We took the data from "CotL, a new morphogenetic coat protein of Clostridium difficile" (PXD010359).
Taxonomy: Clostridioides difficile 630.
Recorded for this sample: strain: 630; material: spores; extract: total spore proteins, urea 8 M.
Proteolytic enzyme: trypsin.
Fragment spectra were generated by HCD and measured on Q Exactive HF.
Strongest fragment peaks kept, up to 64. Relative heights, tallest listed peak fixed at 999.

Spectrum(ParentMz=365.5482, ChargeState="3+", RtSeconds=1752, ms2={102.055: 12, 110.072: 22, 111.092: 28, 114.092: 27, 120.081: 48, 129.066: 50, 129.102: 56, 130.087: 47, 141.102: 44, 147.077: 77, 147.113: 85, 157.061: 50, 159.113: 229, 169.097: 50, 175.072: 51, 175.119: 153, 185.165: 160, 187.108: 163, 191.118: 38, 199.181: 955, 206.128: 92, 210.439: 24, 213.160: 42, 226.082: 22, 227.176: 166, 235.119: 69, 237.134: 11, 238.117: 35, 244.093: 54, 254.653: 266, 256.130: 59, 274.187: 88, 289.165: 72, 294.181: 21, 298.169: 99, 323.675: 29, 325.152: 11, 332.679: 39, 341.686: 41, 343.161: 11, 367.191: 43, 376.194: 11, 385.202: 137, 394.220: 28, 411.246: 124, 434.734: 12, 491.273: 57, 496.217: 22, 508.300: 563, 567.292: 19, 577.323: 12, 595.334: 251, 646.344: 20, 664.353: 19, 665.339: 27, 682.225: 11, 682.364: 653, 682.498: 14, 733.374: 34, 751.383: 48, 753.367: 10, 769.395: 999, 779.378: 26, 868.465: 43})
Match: LIVSSSPHVR
ID confidence: near certain
Molecular formula: C48H83N15O14; Calculated mass: 1093.6244 Da; Error: -1.5 ppm; Share of listed intensity explained: 87%; Cleavages seen: 9 of 9; From protein: Ion-translocating oxidoreductase complex subunit D (rnfD, Q18B00); Protein positions: 5-14
Assignments: 175.119 y1; 274.187 y2; 411.246 y3; 206.128 y3^2; 508.300 y4; 254.653 y4^2; 595.334 y5; 298.169 y5^2; 682.364 y6; 341.686 y6^2; 769.395 y7; 385.202 y7^2; 868.465 y8; 434.734 y8^2; 491.273 y9^2; 227.176 b2; 394.220 y3-17; 577.323 y5-18; 289.165 y5-18^2; 664.353 y6-18; 665.339 y6-17; 332.679 y6-18^2; 751.383 y7-18; 376.194 y7-18^2; 199.181 a2; 147.077 internal SS-28; 157.061 internal SS-18; 159.113 internal VS-28; 169.097 internal VS-18; 175.072 internal SS; 185.165 internal IV-28; 187.108 internal VS; 213.160 internal IV; 235.119 internal PH; 237.134 internal HV; 110.072 Imm-H